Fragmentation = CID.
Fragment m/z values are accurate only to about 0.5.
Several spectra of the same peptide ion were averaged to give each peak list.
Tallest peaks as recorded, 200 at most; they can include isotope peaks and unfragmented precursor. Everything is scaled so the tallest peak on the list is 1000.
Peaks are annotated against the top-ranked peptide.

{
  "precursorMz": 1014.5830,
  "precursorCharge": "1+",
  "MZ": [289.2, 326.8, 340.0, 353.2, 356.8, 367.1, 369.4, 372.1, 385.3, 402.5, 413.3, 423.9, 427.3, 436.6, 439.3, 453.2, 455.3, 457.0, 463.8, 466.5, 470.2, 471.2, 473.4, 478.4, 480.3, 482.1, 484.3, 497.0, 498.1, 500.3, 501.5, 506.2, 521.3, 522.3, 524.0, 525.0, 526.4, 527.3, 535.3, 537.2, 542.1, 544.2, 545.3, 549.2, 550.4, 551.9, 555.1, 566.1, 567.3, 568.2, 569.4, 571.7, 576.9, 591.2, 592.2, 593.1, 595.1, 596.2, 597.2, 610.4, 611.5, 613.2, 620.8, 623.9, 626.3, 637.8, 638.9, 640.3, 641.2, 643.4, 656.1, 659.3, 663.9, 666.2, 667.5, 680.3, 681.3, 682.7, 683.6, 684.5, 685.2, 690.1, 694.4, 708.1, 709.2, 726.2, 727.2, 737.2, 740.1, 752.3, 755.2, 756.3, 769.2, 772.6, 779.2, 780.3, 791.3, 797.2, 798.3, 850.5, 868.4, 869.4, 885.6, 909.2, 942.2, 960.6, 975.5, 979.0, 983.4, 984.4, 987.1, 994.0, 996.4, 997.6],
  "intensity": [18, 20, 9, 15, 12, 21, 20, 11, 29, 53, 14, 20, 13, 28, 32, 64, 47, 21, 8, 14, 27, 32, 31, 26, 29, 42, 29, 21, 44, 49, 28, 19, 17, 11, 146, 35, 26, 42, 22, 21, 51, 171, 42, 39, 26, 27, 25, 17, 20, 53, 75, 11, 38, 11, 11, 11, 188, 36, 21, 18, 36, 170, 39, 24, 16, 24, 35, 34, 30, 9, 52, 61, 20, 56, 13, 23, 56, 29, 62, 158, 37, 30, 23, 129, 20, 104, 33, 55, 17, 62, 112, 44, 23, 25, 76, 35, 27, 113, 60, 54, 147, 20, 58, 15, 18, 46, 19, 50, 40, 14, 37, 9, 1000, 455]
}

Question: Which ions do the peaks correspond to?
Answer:
y6 544.2
y6 iso1 545.3
b6-H2O 595.1
b6-H2O iso1 596.2
b6 613.2
b7 726.2
b7 iso1 727.2
b8 797.2
b8 iso1 798.3
b9 868.4
b9 iso1 869.4
prec-H2O 996.4

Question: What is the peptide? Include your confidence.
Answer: ELLDAAIAAK
Assignment confidence: near certain

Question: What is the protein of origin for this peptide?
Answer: Chaperone protein HscA (hscA, P0A6Z1), residues 266 to 275.

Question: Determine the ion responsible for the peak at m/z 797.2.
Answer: m/z 797.2: b8, the first 8 residues (ELLDAAIA), charge 1+.